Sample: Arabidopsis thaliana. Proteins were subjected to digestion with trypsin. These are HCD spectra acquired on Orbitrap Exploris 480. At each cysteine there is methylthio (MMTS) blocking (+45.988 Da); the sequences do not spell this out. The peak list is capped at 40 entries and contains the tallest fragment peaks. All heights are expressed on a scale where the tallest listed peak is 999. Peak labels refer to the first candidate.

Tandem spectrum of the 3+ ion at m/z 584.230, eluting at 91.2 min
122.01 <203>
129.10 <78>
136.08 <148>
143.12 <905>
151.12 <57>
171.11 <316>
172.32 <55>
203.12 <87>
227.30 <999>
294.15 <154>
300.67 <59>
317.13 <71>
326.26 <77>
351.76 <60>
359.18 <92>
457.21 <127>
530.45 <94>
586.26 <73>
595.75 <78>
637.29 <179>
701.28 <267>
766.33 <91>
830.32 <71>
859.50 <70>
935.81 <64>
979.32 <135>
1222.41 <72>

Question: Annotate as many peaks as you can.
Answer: 294.15 = y2 | 457.21 = y3 | 586.26 = y4 | 701.28 = y5 | 830.32 = y6 | 979.32 = y7 | 1222.41 = y9 | 171.11 = b2 | 129.10 = y1-H2O | 637.29 = y5-CH4SO | 766.33 = y6-CH4SO | 143.12 = a2 | 359.18 = int AGMV | 136.08 = Y immonium

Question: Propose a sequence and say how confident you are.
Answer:
- GLAGMVENCEDEYM(+15.99)K	0.99

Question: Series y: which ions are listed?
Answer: y2, y3, y4, y5, y6, y7 and y9.

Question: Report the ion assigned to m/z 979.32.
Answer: m/z 979.32 corresponds to y7, i.e. the last 7 residues (CEDEYMK), charge 1+.

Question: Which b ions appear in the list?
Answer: b2.

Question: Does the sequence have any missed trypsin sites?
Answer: None were missed.